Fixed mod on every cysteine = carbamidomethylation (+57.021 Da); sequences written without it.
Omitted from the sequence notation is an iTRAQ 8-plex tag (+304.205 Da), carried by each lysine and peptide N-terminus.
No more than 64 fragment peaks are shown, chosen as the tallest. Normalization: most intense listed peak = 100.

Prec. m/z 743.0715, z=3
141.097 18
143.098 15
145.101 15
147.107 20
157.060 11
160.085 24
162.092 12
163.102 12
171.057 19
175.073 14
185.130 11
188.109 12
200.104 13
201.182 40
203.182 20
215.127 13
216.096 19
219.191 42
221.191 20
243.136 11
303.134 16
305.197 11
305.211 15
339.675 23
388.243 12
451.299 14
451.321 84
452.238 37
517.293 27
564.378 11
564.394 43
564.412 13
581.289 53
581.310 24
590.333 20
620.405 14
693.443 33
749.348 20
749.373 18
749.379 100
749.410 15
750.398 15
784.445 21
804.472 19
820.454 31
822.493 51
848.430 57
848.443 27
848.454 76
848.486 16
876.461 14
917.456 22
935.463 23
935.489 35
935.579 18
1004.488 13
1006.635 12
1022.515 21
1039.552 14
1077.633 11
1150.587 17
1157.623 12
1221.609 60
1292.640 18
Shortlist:
- M(ox)EPAVSSQAAIEELK - 99%
Monoisotopic mass: 2226.2027 Da; Error: -4.5 ppm; Share of listed intensity explained: 52%; Protein's organism: Mus musculus; Measured neutral mass: 2226.193 Da
Fragment assignments: 157.060 (internal SS-H2O), 175.073 (internal SS), 185.130 (internal AI), 200.104 (internal QA), 243.136 (internal IE), 305.211 (tag ion), 451.321 (y1), 517.293 (y12^3), 564.394 (y2), 581.289 (b2), 693.443 (y3), 749.379 (b4), 804.472 (y4-H2O), 820.454 (a5), 822.493 (y4), 848.454 (b5), 917.456 (b6-H2O), 935.489 (b6), 935.579 (y5), 1004.488 (b7-H2O), 1022.515 (b7), 1077.633 (y7), 1150.587 (b8), 1221.609 (b9), 1292.640 (b10)

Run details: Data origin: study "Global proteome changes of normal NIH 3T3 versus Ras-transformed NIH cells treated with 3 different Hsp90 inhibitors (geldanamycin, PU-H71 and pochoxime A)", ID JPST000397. Sample species: Mus musculus. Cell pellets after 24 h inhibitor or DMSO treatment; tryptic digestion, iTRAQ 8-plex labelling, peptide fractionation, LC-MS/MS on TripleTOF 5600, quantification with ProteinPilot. The sample: material: cultured fibroblast cells; time: 24 h treatment; medium: DMEM with 10% fetal bovine serum; mixed in run: normal NIH-3T3 and Ras-transformed NIH-3T3 cells treated with vehicle (DMSO), geldanamycin, PU-H71 or pochoxime A. Proteolysis: trypsin. Mass spectrometer used: TripleTOF 5600.